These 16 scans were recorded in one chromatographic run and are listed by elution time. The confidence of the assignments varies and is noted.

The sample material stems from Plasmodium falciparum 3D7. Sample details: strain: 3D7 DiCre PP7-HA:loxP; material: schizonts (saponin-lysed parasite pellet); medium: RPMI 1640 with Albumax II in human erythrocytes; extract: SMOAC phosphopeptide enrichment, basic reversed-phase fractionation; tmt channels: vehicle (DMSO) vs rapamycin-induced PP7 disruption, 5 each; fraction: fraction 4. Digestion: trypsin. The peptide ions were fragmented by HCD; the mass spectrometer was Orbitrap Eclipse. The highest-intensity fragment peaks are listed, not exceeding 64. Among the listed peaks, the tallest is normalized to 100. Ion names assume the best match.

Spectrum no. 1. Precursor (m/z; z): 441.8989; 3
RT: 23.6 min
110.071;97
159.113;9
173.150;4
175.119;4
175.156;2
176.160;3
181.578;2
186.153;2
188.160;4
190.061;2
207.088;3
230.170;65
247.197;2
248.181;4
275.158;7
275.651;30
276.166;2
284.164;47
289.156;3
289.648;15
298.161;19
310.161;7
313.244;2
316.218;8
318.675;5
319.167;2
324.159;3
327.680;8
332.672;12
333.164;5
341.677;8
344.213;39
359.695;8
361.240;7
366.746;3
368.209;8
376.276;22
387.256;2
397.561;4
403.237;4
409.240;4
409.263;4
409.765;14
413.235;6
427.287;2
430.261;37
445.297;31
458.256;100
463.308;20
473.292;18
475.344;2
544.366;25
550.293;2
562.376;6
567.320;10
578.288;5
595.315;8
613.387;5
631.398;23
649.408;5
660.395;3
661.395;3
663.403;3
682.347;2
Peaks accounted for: b2+ at 458.256, imm(H) at 110.071, cleaved tag at 230.170, b1+ at 344.213, a2+ at 430.261, y2-H2O+ at 445.297, y3-H2O+ at 544.366, y4-H3PO4+ at 631.398, y1+ at 376.276, y2+ at 463.308, b3++ at 298.161, b3-NH3++ at 289.648, b4-H3PO4++ at 332.672, a3+ at 567.320, a1+ at 316.218, b3+ at 595.315, y3+ at 562.376, b3-NH3+ at 578.288, precursor-H3PO4+++ at 409.240, b3-H2O++ at 289.156
Match: [TMT6plex]-NNHS[Phospho]VSK[TMT6plex]
Match confidence: 0.85
Lower-ranked matches: [TMT6plex]-NNHSVS[Phospho]K[TMT6plex] 0.10

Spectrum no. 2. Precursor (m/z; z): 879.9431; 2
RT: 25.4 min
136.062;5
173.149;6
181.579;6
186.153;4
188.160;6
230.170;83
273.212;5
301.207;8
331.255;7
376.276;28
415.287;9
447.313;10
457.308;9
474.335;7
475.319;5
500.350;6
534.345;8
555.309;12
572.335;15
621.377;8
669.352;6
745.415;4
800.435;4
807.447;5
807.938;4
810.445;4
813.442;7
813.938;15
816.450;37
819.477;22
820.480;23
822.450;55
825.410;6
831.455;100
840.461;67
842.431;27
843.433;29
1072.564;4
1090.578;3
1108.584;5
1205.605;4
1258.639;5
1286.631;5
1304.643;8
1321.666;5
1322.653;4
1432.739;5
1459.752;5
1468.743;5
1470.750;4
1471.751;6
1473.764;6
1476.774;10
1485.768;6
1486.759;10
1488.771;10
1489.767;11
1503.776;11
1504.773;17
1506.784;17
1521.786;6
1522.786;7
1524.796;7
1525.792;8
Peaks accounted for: cleaved tag at 230.170, b7-H3PO4+ M+1 at 843.433, y1+ at 376.276, b7-H3PO4+ at 842.431, y6+ M+1 at 820.480, y6+ at 819.477, b3+ at 572.335, b3-NH3+ at 555.309, y2+ at 447.313, b2+ at 457.308, y3+ at 534.345, b1+ at 301.207, y4+ at 621.377, b5-NH3+ at 669.352, a1+ at 273.212
Match: [TMT6plex]-ARDGGSS[Phospho]PTSSAK[TMT6plex]
Match confidence: 0.75
Lower-ranked matches: [TMT6plex]-ARDGGS[Phospho]SPTSSAK[TMT6plex] 0.25

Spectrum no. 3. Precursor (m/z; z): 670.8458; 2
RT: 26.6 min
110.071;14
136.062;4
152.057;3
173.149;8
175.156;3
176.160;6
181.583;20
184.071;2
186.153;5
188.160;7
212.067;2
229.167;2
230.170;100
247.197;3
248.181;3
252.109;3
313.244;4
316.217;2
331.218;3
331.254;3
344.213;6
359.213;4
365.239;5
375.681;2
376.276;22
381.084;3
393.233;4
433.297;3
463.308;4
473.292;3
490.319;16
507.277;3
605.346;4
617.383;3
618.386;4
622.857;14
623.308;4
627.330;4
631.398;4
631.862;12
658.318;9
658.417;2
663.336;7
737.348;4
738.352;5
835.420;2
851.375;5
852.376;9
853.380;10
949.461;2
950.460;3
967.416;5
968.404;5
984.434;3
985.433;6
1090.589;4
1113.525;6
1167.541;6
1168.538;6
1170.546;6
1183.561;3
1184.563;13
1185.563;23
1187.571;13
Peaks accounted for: cleaved tag at 230.170, y1+ at 376.276, y2+ at 490.319, b1+ at 344.213, b5+ at 851.375, y3+ at 605.346, b2+ at 507.277, y2-NH3+ at 473.292, a1+ at 316.217
Match: [TMT6plex]-NYDNDNK[TMT6plex]
Match confidence: 0.45
Lower-ranked matches: [TMT6plex]-YNNDDNK[TMT6plex] 0.40

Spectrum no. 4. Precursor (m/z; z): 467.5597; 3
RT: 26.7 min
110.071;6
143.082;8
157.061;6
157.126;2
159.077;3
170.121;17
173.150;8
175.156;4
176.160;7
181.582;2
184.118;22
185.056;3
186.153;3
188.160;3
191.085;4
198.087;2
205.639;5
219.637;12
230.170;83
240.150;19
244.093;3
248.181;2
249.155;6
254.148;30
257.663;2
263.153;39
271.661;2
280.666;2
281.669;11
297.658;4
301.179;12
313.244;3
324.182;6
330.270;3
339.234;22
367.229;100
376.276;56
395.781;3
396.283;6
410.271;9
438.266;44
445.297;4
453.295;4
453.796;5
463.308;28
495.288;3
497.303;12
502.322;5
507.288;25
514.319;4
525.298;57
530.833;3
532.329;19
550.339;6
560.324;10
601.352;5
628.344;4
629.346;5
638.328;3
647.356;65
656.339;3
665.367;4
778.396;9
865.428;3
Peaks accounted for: b1+ at 367.229, cleaved tag at 230.170, y4-H3PO4+ at 647.356, b3+ at 525.298, y1+ at 376.276, b2+ at 438.266, b3++ at 263.153, b3-H2O++ at 254.148, y2+ at 463.308, b3-H2O+ at 507.288, b1++ at 184.118, a1+ at 339.234, y3-H3PO4+ at 532.329, b2++ at 219.637, a3+ at 497.303, a2+ at 410.271, y5-H3PO4+ at 778.396, imm(H) at 110.071, y4-H3PO4++ at 324.182, a4+ at 628.344, y2-H2O+ at 445.297, internal-AS at 159.077, b4+ at 656.339, y6-H3PO4+ at 865.428, b4-H2O+ at 638.328
Match: [TMT6plex]-HASMDS[Phospho]SK[TMT6plex]
Match confidence: 0.98
Lower-ranked matches: none in contention

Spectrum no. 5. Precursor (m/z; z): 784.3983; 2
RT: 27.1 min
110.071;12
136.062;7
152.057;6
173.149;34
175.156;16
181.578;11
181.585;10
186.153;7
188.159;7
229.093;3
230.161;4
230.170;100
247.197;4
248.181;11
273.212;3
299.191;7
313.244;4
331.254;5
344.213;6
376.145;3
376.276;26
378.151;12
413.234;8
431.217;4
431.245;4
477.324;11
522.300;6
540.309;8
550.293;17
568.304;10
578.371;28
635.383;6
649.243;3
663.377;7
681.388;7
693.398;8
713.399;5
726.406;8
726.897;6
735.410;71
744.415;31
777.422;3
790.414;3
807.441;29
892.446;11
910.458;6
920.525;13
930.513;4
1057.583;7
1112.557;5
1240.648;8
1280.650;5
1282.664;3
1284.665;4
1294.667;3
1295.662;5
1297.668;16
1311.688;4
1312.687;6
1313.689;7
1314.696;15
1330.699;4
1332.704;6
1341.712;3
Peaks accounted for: cleaved tag at 230.170, precursor-H3PO4++ at 735.410, y5+ at 807.441, y3+ at 578.371, y1+ at 376.276, b3-H3PO4+ at 550.293, y6+ at 920.525, imm(H) at 110.071, b6-H3PO4+ at 892.446, y2+ at 477.324, b2-H3PO4+ at 413.234, y4+ at 693.398, b4-H3PO4+ at 663.377, y7+ at 1057.583, y5-NH3+ at 790.414, b5-H3PO4+ at 777.422
Match: [TMT6plex]-S[Phospho]NHINDTTK[TMT6plex]
Match confidence: 0.99
Lower-ranked matches: none in contention

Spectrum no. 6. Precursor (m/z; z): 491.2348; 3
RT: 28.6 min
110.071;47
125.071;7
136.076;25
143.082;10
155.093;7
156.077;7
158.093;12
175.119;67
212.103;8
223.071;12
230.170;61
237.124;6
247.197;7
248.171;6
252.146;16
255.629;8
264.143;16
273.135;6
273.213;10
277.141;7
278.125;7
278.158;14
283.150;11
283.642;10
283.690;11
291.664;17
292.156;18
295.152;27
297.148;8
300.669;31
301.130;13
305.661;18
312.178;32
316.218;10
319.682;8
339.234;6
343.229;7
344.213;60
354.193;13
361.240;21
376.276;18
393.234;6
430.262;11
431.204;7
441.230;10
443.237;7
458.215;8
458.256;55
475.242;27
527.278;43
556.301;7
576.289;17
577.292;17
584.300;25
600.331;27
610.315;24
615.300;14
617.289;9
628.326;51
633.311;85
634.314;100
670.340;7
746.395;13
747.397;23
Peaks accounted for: y5+ at 633.311, y1+ at 175.119, cleaved tag at 230.170, b1+ at 344.213, b2+ at 458.256, b4-H3PO4+ at 628.326, imm(H) at 110.071, b3-H3PO4+ at 527.278, y2+ at 312.178, y2-NH3+ at 295.152, y3+ at 475.242, imm(Y) at 136.076, y4+ at 576.289, y5-H2O+ at 615.300, internal-YH at 301.130, y6+ at 746.395, y1-NH3+ at 158.093, y7+++ at 283.150, a2+ at 430.262, a1+ at 316.218, b2-NH3+ at 441.230, y3-NH3+ at 458.215, internal-YH-CO at 273.135
Match: [TMT6plex]-NNS[Phospho]TLGTYHR
Match confidence: 0.90
Lower-ranked matches: [TMT6plex]-NNST[Phospho]LGTYHR 0.10

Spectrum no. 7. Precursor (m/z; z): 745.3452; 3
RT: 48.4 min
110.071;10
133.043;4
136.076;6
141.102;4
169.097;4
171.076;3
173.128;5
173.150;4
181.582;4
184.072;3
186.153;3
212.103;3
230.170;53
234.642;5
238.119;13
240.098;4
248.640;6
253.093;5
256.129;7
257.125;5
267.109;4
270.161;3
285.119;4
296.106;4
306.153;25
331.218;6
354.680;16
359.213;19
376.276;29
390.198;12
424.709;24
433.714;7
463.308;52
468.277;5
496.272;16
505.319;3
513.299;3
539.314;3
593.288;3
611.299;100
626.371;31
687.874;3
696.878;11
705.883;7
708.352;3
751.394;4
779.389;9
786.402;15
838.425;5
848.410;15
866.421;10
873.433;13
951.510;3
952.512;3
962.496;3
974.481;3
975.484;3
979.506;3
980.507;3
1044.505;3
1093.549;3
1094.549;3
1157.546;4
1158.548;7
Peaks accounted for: b3+ at 611.299, cleaved tag at 230.170, y2+ at 463.308, y3+ at 626.371, y1+ at 376.276, b3++ at 306.153, b6-H2O++ at 424.709, b1+ at 359.213, b2+ at 496.272, b4++ at 354.680, y4+ at 786.402, b6-H2O+ at 848.410, y5+ at 873.433, internal-PAS-H2O at 238.119, b5++ at 390.198, b6+ at 866.421, imm(H) at 110.071, b5+ at 779.389, b6++ at 433.714, internal-PAS at 256.129, a1+ at 331.218, b2++ at 248.640, imm(Y) at 136.076, a2+ at 468.277, internal-HD at 253.093, a6+ at 838.425, a5+ at 751.394, y8-H3PO4+ at 1157.546, internal-PA-CO at 141.102, imm(C(cam)) at 133.043, internal-PA at 169.097, y6+ M+1 at 975.484, b8+ M+1 at 1094.549, b4+ at 708.352, a7+ M+1 at 952.512, b7+ M+1 at 980.507, b3-H2O+ at 593.288, y6+ at 974.481, a7+ at 951.510, b8+ at 1093.549, b7+ at 979.506
Match: [TMT6plex]-EHDPASINS[Phospho]TSC[Carbamidomethyl]YSK[TMT6plex]
Match confidence: 0.95
Lower-ranked matches: none in contention

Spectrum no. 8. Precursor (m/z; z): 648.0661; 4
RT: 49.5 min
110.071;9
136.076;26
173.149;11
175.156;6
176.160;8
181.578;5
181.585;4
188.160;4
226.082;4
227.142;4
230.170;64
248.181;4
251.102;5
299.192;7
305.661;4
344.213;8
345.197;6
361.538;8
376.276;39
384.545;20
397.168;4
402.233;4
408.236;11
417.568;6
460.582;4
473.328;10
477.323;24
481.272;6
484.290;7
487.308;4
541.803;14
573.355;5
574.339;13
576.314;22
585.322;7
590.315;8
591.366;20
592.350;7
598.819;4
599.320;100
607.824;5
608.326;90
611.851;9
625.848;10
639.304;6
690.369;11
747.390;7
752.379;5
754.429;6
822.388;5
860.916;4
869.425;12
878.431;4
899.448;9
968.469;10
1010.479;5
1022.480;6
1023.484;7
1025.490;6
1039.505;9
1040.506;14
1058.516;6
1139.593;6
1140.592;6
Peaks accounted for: cleaved tag at 230.170, y1+ at 376.276, imm(Y) at 136.076, y2+ at 477.323, b6-H3PO4++ at 576.314, y3+ at 591.366, b5++ at 541.803, y3-NH3+ at 574.339, b11-H3PO4++ at 869.425, b8-H3PO4++ at 690.369, b7-H3PO4++ at 625.848, imm(H) at 110.071, b5+++ at 361.538, b1+ at 344.213, b4++ at 484.290, b9-H3PO4++ at 747.390, b2+ at 481.272, y4+ at 754.429, y3-H2O+ at 573.355, b3++ at 305.661
Match: [TMT6plex]-NHEK[TMT6plex]DS[Phospho]VENEDYNTK[TMT6plex]
Match confidence: 0.99
Lower-ranked matches: none in contention

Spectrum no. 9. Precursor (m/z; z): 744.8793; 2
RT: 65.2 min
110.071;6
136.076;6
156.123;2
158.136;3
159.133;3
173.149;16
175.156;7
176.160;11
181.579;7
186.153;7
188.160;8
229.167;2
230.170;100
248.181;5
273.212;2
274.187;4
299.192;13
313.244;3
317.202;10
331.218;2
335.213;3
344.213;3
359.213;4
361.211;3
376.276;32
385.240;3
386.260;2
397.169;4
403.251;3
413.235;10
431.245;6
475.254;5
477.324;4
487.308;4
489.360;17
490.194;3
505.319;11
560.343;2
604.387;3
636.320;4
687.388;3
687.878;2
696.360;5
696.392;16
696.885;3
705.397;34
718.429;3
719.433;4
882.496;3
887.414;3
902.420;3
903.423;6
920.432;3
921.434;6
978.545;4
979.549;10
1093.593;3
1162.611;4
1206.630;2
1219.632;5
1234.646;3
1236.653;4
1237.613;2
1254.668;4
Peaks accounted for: cleaved tag at 230.170, y1+ at 376.276, y2+ at 489.360, b2-H3PO4+ at 413.235, imm(Y) at 136.076, b1+ at 397.169, y6+ at 978.545, y4+ at 718.429, b6-H3PO4+ at 902.420, y3+ at 604.387
Match: [TMT6plex]-S[Phospho]NPYNDIK[TMT6plex]
Match confidence: 0.98
Lower-ranked matches: none in contention

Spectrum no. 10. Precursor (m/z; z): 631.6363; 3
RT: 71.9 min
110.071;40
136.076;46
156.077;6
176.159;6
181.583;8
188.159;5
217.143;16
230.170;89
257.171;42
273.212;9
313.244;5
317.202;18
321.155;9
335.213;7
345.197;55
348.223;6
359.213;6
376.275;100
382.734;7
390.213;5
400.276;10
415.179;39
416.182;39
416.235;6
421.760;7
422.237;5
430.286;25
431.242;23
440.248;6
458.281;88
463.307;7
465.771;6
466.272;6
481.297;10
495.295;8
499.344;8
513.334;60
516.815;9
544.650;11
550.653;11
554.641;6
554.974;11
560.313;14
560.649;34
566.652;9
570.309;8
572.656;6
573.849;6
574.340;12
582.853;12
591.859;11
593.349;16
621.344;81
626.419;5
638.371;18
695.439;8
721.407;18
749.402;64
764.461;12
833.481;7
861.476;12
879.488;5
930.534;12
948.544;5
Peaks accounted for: y1+ at 376.275, cleaved tag at 230.170, b2+ at 458.281, b3+ at 621.344, b4+ at 749.402, y2+ at 513.334, b1+ at 345.197, imm(Y) at 136.076, y2++ at 257.171, imm(H) at 110.071, a2+ at 430.286, a1+ at 317.202, a4+ at 721.407, a3+ at 593.349, y4-H3PO4+ at 695.439, y4-H3PO4++ at 348.223, y3+ at 626.419
Match: [TMT6plex]-DIYQPSS[Phospho]S[Phospho]LHK[TMT6plex]
Match confidence: 0.70
Lower-ranked matches: [TMT6plex]-DIYQPS[Phospho]SS[Phospho]LHK[TMT6plex] 0.25

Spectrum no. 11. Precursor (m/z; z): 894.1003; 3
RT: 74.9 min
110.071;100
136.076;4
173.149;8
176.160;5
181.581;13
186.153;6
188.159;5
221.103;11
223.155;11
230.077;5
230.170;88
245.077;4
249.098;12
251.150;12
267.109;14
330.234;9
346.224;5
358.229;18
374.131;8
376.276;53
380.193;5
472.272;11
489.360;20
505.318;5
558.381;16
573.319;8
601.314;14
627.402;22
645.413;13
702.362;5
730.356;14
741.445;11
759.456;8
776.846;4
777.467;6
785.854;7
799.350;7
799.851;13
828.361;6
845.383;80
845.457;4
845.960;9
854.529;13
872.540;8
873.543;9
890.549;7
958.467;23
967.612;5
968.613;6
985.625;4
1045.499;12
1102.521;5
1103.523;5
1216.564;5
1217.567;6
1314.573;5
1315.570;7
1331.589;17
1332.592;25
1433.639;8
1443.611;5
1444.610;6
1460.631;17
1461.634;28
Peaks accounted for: imm(H) at 110.071, cleaved tag at 230.170, b5+ at 845.383, y1+ at 376.276, b11+ M+1 at 1461.634, b10+ M+1 at 1332.592, b6+ at 958.467, y2+ at 489.360, b1+ at 358.229, b11+ at 1460.631, b10+ at 1331.589, y3-H3PO4+ at 558.381, internal-EH at 267.109, b4+ at 730.356, b3+ at 601.314, y4-H3PO4+ at 645.413, b12++ M+1 at 799.851, internal-EH-H2O at 249.098, b7+ at 1045.499, internal-HL at 251.150, b2+ at 472.272, internal-HL-CO at 223.155, a1+ at 330.234, y6-H3PO4+ at 872.540, y5-H3PO4+ at 759.456, internal-SGND at 374.131, a3+ at 573.319, b12++ at 799.350, b10-NH3+ M+1 at 1315.570, b9+ M+1 at 1217.567, b5-NH3+ at 828.361, b11-NH3+ M+1 at 1444.610, b9+ at 1216.564, b8+ M+1 at 1103.523, internal-EHL at 380.193, b11-NH3+ at 1443.611, b10-NH3+ at 1314.573, b8+ at 1102.521, internal-ND at 230.077, a4+ at 702.362, y7-H3PO4+ at 985.625, internal-ED at 245.077
Match: [TMT6plex]-QNEEDISGNDEHLLNSS[Phospho]IK[TMT6plex]
Match confidence: 0.90
Lower-ranked matches: [TMT6plex]-QNEEDISGNDEHLLNS[Phospho]SIK[TMT6plex] 0.10

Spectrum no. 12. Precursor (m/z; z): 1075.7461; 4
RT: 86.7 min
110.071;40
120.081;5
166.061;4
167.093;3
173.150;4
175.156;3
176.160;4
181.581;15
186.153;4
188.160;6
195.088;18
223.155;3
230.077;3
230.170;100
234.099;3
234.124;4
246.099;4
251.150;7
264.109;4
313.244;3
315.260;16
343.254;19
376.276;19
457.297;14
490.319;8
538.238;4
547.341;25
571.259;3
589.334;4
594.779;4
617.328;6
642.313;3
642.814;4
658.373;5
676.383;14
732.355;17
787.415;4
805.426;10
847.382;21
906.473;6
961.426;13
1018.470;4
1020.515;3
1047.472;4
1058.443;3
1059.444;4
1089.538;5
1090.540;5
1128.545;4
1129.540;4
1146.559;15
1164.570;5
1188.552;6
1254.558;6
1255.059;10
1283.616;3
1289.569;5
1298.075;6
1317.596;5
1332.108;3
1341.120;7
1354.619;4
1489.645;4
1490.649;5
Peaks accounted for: cleaved tag at 230.170, imm(H) at 110.071, y3+ at 547.341, b5+ at 847.382, b1+ at 343.254, y1+ at 376.276, internal-HG at 195.088, b4+ at 732.355, a1+ at 315.260, y9-H3PO4+ at 1146.559, b2+ at 457.297, y4+ at 676.383, b6+ at 961.426, y5+ at 805.426, y2+ at 490.319, internal-LH at 251.150, b3+ at 617.328, y6+ at 906.473, b8+ at 1188.552, y8-H3PO4+ M+1 at 1090.540, y8-H3PO4+ at 1089.538, b9+ at 1317.596, imm(F) at 120.081, y4-H2O+ at 658.373, b11+ M+1 at 1490.649, b11+ at 1489.645, y5-H2O+ at 787.415, y10-H3PO4++ M+1 at 642.814, a3+ at 589.334, b7-NH3+ M+1 at 1059.444, internal-LH-CO at 223.155, y7+ at 1020.515, y10-H3PO4+ at 1283.616, b7-NH3+ at 1058.443, y10-H3PO4++ at 642.313, internal-DN at 230.077, internal-HG-CO at 167.093
Match: [TMT6plex]-INC[Carbamidomethyl]DDNNLEGDSFNVANRNDSIVLHGS[Phospho]NTEEGNK[TMT6plex]
Match confidence: 0.95
Lower-ranked matches: none in contention

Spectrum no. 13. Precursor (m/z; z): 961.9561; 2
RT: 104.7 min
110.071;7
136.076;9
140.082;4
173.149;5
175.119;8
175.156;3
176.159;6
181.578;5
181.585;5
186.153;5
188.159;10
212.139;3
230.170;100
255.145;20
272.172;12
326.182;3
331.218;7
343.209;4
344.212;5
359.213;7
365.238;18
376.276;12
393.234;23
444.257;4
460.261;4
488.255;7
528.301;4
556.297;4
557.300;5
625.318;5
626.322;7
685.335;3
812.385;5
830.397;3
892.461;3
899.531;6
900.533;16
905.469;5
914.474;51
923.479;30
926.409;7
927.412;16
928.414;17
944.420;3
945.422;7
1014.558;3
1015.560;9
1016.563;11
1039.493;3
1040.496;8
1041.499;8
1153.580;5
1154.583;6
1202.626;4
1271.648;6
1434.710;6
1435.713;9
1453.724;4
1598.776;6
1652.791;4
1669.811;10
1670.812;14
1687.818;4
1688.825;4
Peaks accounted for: cleaved tag at 230.170, b1+ at 393.234, y2-NH3+ at 255.145, a1+ at 365.238, y2+ at 272.172, imm(Y) at 136.076, y1+ at 175.119, b6-H3PO4+ at 926.409, y8+ at 899.531, b3-H3PO4+ at 625.318, b2+ at 556.297, a2+ at 528.301, y3+ at 343.209, y4+ at 444.257, y3-NH3+ at 326.182, y9+ at 1014.558, b7-H3PO4+ at 1039.493
Match: [TMT6plex]-YYS[Phospho]ADDLLQTTAPR
Match confidence: 0.99
Lower-ranked matches: none in contention

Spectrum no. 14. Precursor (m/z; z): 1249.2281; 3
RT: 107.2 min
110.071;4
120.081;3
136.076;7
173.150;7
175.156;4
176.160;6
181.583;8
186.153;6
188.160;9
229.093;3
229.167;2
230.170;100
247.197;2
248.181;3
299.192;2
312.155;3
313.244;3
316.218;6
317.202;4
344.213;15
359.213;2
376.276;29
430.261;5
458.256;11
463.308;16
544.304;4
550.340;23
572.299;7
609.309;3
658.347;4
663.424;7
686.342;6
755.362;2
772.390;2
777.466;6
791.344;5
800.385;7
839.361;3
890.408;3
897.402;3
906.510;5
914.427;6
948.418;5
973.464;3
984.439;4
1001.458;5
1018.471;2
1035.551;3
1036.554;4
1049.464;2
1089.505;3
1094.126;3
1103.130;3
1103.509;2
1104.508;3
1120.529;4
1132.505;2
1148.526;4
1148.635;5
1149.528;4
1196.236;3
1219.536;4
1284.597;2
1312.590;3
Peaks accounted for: cleaved tag at 230.170, y1+ at 376.276, y3+ at 550.340, y2+ at 463.308, b1+ at 344.213, b2+ at 458.256, imm(Y) at 136.076, y4+ at 663.424, b3+ at 572.299, b5+ at 800.385, a1+ at 316.218, b4+ at 686.342, b6+ at 914.427, y5+ at 777.466, b7+ at 1001.458, a2+ at 430.261, y8+ at 1148.635, y6+ at 906.510, a3+ at 544.304, b8+ M+1 at 1149.528, a4+ at 658.347, a8+ at 1120.529, y7+ M+1 at 1036.554, b8+ at 1148.526, b7-NH3+ at 984.439, imm(F) at 120.081, y7+ at 1035.551, b6-NH3+ at 897.402, a7+ at 973.464, internal-NN at 229.093, a5+ at 772.390
Match: [TMT6plex]-NNNNNNSFY[Phospho]NM[Oxidation]RDDTELTDIEENISSK[TMT6plex]
Match confidence: 0.40
Lower-ranked matches: [TMT6plex]-NNNNNNSFYNM[Oxidation]RDDTELT[Phospho]DIEENISSK[TMT6plex] 0.35; [TMT6plex]-NNNNNNSFYNM[Oxidation]RDDT[Phospho]ELTDIEENISSK[TMT6plex] 0.25

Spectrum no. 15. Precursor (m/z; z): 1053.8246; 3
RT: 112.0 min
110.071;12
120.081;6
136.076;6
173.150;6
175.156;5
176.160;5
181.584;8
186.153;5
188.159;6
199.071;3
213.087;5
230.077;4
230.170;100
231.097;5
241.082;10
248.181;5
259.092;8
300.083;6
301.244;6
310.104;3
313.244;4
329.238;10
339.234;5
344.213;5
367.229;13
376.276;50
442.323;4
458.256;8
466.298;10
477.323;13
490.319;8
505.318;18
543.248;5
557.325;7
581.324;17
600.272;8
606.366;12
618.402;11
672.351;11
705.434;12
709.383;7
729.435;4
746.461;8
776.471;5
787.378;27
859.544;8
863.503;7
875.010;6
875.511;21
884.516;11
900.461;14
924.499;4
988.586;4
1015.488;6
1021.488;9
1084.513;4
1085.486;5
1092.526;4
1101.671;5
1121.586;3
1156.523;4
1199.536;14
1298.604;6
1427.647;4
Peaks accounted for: cleaved tag at 230.170, y1+ at 376.276, y2+ at 505.318, b3+ at 581.324, b1+ at 367.229, imm(H) at 110.071, y3+ at 618.402, b2+ at 466.298, b7-CH4SO+ at 1021.488, y4+ at 746.461, y5+ at 859.544, b4+ at 709.383, imm(F) at 120.081, y20-H3PO4++ at 1298.604, b7+ at 1085.486, a1+ at 339.234, y7+ at 1101.671, b7++ at 543.248, y6+ at 988.586, b8-CH4SO+ at 1092.526, b8+ at 1156.523, y4-NH3+ at 729.435
Match: [TMT6plex]-HVDQM[Oxidation]NDAES[Phospho]EDNTFLELQLEK[TMT6plex]
Match confidence: 0.55
Lower-ranked matches: [TMT6plex]-HVDQM[Oxidation]NDAESEDNT[Phospho]FLELQLEK[TMT6plex] 0.40

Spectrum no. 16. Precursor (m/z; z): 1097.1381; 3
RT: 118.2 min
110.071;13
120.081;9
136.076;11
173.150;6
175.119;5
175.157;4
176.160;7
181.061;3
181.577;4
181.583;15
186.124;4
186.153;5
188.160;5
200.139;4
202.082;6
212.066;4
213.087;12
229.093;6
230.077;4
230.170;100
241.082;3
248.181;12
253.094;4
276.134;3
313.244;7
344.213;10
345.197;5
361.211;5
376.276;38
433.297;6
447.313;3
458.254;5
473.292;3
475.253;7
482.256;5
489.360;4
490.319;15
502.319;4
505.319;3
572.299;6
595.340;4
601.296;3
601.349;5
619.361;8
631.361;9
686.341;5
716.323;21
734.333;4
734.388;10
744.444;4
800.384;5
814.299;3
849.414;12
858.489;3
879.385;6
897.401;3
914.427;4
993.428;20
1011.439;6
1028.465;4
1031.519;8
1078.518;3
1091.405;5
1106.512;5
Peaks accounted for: cleaved tag at 230.170, y1+ at 376.276, b5-H3PO4+ at 716.323, b7-H3PO4+ at 993.428, y2+ at 490.319, y5+ at 849.414, imm(Y) at 136.076, y4+ at 734.388, y7-H3PO4+ at 1031.519, y3+ at 619.361, b2+ at 475.253, b6-H3PO4+ at 879.385, b1+ at 361.211, b7+ at 1091.405, b8-H3PO4+ at 1106.512, y3-H2O+ at 601.349, b5+ at 814.299, y2-NH3+ at 473.292, b4-H3PO4+ at 601.296
Match: [TMT6plex]-MNGS[Phospho]DYNISNNVAEDNIS[Phospho]IDDENK[TMT6plex]
Match confidence: 0.90
Lower-ranked matches: [TMT6plex]-MNGS[Phospho]DYNIS[Phospho]NNVAEDNISIDDENK[TMT6plex] 0.05